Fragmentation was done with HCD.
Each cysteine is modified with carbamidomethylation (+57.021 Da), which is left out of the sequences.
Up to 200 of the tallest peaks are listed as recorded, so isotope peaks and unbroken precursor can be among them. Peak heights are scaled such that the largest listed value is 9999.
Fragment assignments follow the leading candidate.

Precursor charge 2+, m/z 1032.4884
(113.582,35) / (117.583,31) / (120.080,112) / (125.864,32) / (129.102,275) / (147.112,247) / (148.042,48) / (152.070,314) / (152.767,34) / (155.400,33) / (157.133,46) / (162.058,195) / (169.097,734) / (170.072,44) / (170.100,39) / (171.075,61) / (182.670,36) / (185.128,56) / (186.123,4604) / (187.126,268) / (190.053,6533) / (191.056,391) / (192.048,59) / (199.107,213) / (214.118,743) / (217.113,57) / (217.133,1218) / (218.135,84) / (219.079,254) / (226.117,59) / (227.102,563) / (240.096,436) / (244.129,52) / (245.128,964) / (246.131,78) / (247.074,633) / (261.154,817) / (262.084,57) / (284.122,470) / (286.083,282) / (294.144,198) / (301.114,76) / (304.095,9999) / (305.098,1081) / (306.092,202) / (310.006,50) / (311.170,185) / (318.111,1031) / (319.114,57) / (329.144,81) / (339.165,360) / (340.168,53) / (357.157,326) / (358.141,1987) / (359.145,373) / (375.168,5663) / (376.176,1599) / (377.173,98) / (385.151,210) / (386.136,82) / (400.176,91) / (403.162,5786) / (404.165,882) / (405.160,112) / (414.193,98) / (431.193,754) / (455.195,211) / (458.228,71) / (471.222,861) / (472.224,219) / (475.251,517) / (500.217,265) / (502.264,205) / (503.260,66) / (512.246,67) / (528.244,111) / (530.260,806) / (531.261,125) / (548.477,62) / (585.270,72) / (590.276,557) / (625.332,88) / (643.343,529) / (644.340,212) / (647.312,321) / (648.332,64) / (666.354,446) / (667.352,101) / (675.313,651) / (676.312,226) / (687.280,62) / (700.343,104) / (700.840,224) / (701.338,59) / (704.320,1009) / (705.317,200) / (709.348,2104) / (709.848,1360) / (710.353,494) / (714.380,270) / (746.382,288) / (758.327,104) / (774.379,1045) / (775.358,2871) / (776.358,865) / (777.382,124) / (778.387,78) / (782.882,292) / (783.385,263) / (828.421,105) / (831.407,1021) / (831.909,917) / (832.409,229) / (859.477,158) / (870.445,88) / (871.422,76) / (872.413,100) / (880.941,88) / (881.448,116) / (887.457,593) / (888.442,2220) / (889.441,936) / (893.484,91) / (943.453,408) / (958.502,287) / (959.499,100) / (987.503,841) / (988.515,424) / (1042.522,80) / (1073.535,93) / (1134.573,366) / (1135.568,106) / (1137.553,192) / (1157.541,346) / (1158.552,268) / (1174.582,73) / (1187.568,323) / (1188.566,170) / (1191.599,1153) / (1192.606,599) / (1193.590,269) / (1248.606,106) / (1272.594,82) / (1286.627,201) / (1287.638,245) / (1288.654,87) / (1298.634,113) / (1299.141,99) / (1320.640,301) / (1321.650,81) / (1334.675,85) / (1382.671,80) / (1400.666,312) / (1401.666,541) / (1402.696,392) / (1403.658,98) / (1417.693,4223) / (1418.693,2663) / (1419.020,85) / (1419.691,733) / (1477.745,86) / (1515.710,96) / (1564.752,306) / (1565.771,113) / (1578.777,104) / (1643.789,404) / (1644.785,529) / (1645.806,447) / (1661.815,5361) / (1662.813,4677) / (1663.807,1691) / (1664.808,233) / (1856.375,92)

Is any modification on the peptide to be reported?
Yes. Modification entry: acetylation on the N-terminus and oxidation on M1.

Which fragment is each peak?
147.112 y1 +K, 261.154 y2 +N, 376.176 y3 +D, 475.251 y4 +V, 590.276 y5 +D, 704.320 y6 +N, 775.358 y7 +A, 888.442 y8 +I, 987.503 y9 +V, 1134.573 y10 +F, 1191.599 y11 +G, 1320.640 y12 +E, 1417.693 y13 +P, 709.348 y13++, 1564.752 y14 +F, 782.882 y14++, 1661.815 y15 +P, 831.407 y15++, 880.941 y16++ +V, 190.053 b1 +[+42.0106]-M[+15.9949], 304.095 b2 +N, 403.162 b3 +V, 500.217 b4 +P, 129.102 y1-H2O, 244.129 y2-NH3, 458.228 y4-NH3, 758.327 y7-NH3, 871.422 y8-NH3, 1174.582 y11-NH3, 1400.666 y13-NH3, 700.343 y13-H2O++, 700.840 y13-NH3++, 774.379 y14-NH3++, 1643.789 y15-H2O, 1644.785 y15-NH3, 240.096 b2-CH4SO, 286.083 b2-H2O, 339.165 b3-CH4SO, 385.151 b3-H2O, 386.136 b3-NH3, 1272.594 b11-NH3, 162.058 a1, 375.168 a3, 472.224 a4, 157.133 internal IA-CO, 185.128 internal IA, 186.123 internal NV-CO, 199.107 internal PE-CO, 214.118 internal NV, 217.133 internal PF-CO, 227.102 internal PE, 245.128 internal PF, 284.122 internal PEG, 301.114 internal AND, 311.170 internal NVP, 329.144 internal NDV, 431.193 internal FPEG, 471.222 internal PFPE, 528.244 internal PFPEG, 530.260 internal PEGFV, 643.343 internal PEGFVI, 675.313 internal PFPEGF, 120.080 Imm-F, 187.126 internal NV-CO M+1, 191.056 b1 M+1, 218.135 internal PF-CO M+1, 246.131 internal PF M+1, 305.098 b2 M+1, 340.168 b3-CH4SO M+1, 404.165 b3 M+1, 531.261 internal PEGFV M+1, 676.312 internal PFPEGF M+1, 701.338 y13-NH3++ M+1, 709.848 y13++ M+1, 710.353 y13++ M+2, 776.358 y7 M+1, 783.385 y14++ M+1, 831.909 y15++ M+1, 832.409 y15++ M+2, 881.448 y16++ M+1, 889.441 y8 M+1, 988.515 y9 M+1, 1135.568 y10 M+1, 1192.606 y11 M+1, 1321.650 y12 M+1, 1418.693 y13 M+1, 1419.691 y13 M+2, 1662.813 y15 M+1, 1663.807 y15 M+2, 1664.808 y15 M+3

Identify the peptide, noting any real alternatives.
#1 [+42.0106]-M[+15.9949]NVPFPEGFVIANDVDNK, 0.99

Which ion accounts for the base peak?
The m/z 304.095 peak is b2, meaning the first 2 residues (MN), charge 1+.

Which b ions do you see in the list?
b1, b2, b3 and b4.